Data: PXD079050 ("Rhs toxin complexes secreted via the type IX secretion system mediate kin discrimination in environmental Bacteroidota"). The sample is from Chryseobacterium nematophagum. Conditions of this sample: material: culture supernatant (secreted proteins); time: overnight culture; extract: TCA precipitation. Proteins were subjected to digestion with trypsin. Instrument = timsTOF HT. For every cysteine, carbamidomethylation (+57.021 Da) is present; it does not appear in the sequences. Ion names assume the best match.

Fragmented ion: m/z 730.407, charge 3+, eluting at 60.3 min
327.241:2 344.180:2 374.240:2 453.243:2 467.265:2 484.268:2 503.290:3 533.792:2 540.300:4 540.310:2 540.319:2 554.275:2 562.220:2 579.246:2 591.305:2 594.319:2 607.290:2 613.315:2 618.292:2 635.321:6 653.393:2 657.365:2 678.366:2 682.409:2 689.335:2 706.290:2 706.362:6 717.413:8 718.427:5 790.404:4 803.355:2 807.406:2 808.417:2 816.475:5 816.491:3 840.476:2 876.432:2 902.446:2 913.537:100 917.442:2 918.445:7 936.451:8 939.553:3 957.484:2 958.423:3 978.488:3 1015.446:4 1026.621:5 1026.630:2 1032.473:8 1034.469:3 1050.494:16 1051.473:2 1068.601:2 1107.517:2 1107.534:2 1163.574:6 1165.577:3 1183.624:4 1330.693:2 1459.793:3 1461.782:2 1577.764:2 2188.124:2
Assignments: 374.240 -> y4; 717.413 -> y7 +TLE; 816.475 -> y8 +V; 913.537 -> y9 +P; 1026.621 -> y10 +I; 635.321 -> b5; 706.362 -> b6 +A; 807.406 -> b7 +T; 936.451 -> b8 +E; 1050.494 -> b9 +N; 1163.574 -> b10 +I; 618.292 -> b5-NH3; 689.335 -> b6-NH3; 918.445 -> b8-H2O; 1032.473 -> b9-H2O; 678.366 -> a6; 344.180 -> internal TLE; 540.300 -> internal PVTLE
Putative peptide: LVMQYATENIIPVTLELGGK (very strong)
Theoretical neutral mass: 2188.1813 Da
Explained intensity: 65%
Backbone bonds with an ion: 10 of 19
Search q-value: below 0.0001
Measured neutral mass: 2188.199 Da
Order taken from the database: L1-Y5, T14-E16, L17-K20